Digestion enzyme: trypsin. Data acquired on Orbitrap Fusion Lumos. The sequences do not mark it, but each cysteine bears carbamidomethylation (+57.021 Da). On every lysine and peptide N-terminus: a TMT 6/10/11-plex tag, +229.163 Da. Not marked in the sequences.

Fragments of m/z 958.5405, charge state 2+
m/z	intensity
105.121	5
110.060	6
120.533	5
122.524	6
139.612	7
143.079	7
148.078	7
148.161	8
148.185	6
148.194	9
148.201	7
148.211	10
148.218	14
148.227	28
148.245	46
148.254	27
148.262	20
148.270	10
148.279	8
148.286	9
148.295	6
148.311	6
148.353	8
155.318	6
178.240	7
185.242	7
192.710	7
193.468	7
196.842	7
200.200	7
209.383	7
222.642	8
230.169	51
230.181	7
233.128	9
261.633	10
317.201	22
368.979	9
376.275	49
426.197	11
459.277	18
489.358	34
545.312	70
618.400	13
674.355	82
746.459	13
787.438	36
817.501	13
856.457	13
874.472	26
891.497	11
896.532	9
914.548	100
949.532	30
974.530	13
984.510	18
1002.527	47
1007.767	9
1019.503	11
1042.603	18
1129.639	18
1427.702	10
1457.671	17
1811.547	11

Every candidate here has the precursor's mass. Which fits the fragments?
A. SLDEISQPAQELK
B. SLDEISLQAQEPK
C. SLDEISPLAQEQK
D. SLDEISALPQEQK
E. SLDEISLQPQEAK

Option A.

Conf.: 0.99
Explained peaks:
376.275 y1
489.358 y2
618.400 y3
746.459 y4
817.501 y5
914.548 y6
1042.603 y7
1129.639 y8
317.201 b1
545.312 b3
674.355 b4
787.438 b5
874.472 b6
1002.527 b7
896.532 y6-H2O
856.457 b6-H2O
984.510 b7-H2O
974.530 a7
949.532 parent-H2O++
426.197 int. PAQE
230.169 tag ion